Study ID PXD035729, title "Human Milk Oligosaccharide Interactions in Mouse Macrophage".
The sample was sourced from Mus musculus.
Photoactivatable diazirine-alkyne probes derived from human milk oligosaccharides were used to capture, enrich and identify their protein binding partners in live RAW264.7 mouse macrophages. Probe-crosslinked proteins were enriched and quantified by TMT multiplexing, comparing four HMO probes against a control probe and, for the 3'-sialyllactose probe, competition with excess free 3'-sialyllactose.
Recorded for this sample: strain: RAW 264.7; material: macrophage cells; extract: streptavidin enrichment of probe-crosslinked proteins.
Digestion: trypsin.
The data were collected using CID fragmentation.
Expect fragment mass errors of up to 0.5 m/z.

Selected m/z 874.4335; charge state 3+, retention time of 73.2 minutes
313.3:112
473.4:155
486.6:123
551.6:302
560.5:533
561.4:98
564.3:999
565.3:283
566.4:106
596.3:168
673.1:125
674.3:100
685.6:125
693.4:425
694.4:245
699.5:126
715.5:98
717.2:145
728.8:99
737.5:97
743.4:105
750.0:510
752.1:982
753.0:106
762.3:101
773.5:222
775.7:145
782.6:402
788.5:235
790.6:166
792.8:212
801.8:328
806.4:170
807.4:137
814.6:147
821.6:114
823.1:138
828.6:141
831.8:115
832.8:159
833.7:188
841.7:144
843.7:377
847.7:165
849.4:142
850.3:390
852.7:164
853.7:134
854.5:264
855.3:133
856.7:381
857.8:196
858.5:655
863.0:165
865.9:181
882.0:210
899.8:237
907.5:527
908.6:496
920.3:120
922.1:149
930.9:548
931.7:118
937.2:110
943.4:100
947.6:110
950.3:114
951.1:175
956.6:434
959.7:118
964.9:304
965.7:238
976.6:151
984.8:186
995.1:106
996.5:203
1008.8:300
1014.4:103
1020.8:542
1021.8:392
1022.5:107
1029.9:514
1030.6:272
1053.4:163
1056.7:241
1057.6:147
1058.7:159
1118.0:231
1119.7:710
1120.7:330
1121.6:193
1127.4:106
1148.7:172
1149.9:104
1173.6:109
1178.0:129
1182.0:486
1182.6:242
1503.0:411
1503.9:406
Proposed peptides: {"MQQENMK[+229.1629]PQEQLTLEPYER": 0.99}
Mods: a TMT 6/10/11-plex tag on K7
Theoretical neutral mass: 2620.2828 Da
Precursor mass error: -1.6 ppm
Bonds covered: 11 of 18
From protein: rRNA 2'-O-methyltransferase fibrillarin (Fbl, P35550)
Residues: 292-310
Assigned peaks: b7++ = 560.5, y4 = 564.3, y4 isotope = 565.3, b9++ = 673.1, y5 = 693.4, y5 isotope = 694.4, b10++ = 737.5, y12++ = 752.1, b6 = 762.3, y6-H2O or y17+++ = 788.5, b11++ = 801.8, y6 = 806.4, y7 = 907.5, y13++ = 930.9, b14++ = 964.9, y8 or b15-H2O++ = 1020.8, b15++ = 1029.9, y15++ = 1053.4, b7 = 1119.7, b7 isotope = 1120.7, y9 = 1148.7, y9 isotope = 1149.9, y17++ = 1182.0, y12 = 1503.0, y12 isotope = 1503.9